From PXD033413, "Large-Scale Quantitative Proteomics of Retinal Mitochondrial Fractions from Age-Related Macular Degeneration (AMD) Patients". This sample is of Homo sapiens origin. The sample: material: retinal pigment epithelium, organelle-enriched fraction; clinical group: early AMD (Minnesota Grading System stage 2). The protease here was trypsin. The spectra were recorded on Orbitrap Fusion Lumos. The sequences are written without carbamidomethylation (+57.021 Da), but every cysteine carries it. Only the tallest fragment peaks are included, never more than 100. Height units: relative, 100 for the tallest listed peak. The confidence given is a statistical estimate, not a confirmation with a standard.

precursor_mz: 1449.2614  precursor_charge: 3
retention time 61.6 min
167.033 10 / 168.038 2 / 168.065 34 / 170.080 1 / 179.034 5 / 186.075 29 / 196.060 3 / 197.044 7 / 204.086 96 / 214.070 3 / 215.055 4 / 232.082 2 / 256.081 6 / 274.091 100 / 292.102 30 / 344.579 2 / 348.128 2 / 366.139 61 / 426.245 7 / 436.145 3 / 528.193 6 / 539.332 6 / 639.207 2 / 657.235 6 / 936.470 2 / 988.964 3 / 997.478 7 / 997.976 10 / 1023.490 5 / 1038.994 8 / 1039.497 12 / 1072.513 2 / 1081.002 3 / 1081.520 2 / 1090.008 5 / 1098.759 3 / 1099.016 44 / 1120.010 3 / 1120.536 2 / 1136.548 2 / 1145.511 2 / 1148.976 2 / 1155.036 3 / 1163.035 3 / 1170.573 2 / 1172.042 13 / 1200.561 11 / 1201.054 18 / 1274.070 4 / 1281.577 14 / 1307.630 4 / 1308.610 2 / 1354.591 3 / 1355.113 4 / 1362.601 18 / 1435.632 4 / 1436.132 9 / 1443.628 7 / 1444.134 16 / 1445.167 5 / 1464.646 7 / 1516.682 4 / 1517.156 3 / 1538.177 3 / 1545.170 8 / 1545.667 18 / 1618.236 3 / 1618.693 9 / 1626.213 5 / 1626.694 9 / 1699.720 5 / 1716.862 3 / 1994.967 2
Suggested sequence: TN[+2350.8304]ITQEHFSHMELPGPR isolated at M+1
Probability correct: 0.90
Mods: an N-glycan of composition HexNAc4Hex5Fuc1NeuAc2 on N2; Calculated mass: 4343.7779 Da; Matched intensity: 71%; Backbone bonds with an ion: 5 of 16; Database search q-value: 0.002; From protein: Retinol-binding protein 3 (RBP3, P10745); Species: Homo sapiens; Observed mass: 4344.762 Da (M+1 peak); Order taken from the database: T1-E6, F8-S9, H10-E12, P14-R17
Interpreted peaks: ox HexNAc-2H2O (168.065), ox HexNAc-H2O (186.075), ox HexNAc (204.086), ox NeuAc-H2O (274.091), ox NeuAc (292.102), ox HexHexNAc (366.139), y4 (426.245), ox Hex2HexNAc (528.193), y5 (539.332), ox HexHexNAcNeuAc (657.235), y8 (936.470), Y0^2 (997.478), Y0^2 iso1 (997.976), Y1^2 (1099.016), y10 (1170.573), Y1+Fuc^2 (1172.042), Y2^2 (1200.561), Y2^2 iso1 (1201.054), Y3^2 (1281.577), y11 (1307.630), Y4^2 (1362.601), Y5^2 (1443.628), Y5^2 iso1 (1444.134)